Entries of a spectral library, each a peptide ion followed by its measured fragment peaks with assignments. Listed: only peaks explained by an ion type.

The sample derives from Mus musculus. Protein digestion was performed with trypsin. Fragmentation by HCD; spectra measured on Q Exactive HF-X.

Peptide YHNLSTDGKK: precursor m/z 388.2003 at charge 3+
m=84.082 i=45 = immonium K-NH3
m=86.097 i=33 = immonium L/I
m=87.056 i=3 = immonium N
m=88.040 i=6 = immonium D
m=110.072 i=35 = immonium H
m=129.103 i=92 = y1-H2O
m=136.076 i=100 = immonium Y
m=147.113 i=20 = y1
m=301.129 i=28 = b2
m=332.229 i=15 = y3
m=415.172 i=27 = b3
m=447.256 i=16 = y4
m=528.255 i=9 = b4
m=530.286 i=6 = y5-H2O
m=548.306 i=15 = y5
m=597.279 i=6 = b5-H2O
m=615.293 i=2 = b5
m=635.332 i=4 = y6
m=716.331 i=2 = b6
Confidence: very high, 99%

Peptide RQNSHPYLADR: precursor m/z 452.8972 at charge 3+
m=110.072 i=100 = immonium H
m=136.076 i=44 = immonium Y
m=175.119 i=55 = y1
m=361.181 i=18 = y3
m=367.695 i=31 = y6 2+
m=474.268 i=45 = y4
m=486.242 i=35 = b4
m=595.306 i=28 = a5
m=623.301 i=56 = b5
m=637.331 i=40 = y5
m=734.380 i=47 = y6
Confidence: very high, 99%

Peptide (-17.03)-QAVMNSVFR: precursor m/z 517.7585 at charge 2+
m=72.081 i=100 = immonium V
m=84.045 i=12 = a1
m=104.053 i=55 = immonium M
m=120.081 i=60 = immonium F
m=175.119 i=60 = y1
m=254.150 i=21 = a3
m=282.145 i=30 = b3
m=305.161 i=9 = y2-NH3
m=322.186 i=23 = y2
m=421.256 i=13 = y3
m=508.288 i=41 = y4
m=605.304 i=17 = y5-NH3
m=622.330 i=71 = y5
m=736.346 i=16 = y6-NH3
m=753.370 i=41 = y6
Confidence: very high, 99%